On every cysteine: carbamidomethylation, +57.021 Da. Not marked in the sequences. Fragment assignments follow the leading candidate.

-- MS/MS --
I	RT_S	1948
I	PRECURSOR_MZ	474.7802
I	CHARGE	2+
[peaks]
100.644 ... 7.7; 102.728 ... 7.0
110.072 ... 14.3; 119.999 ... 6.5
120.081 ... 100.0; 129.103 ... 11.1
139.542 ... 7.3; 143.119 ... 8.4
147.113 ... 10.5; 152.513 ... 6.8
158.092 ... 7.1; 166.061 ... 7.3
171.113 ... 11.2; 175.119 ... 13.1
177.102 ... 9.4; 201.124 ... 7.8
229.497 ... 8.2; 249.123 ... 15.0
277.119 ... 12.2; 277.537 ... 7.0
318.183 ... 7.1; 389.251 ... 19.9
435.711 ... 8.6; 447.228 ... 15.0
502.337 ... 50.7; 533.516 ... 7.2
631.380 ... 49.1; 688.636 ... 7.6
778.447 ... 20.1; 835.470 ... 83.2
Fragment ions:
175.12,y1
389.25,y3
502.34,y4
631.38,y5
778.45,y6
835.47,y7
171.11,b2
318.18,b3
447.23,b4
158.09,y1-NH3
143.12,a2
249.12,internal FE-CO
277.12,internal FE
120.08,immonium F
Best match: LGFEIITR
Match confidence: near certain, 99%
Calculated monoisotopic mass: 947.5440 Da
Share of listed intensity explained: 75%
Bonds covered: 6 of 7
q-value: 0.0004
Order taken from the database: I6-T7

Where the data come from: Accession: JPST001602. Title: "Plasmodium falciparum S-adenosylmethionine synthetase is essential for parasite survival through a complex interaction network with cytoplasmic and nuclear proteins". The sample: organism: Plasmodium falciparum; strain: NF54; extract: streptavidin pull-down of biotinylated proteins; method: nanoLC-MS/MS Orbitrap Exploris 480 DDA positive mode. Protease used: trypsin. The fragments were produced by HCD.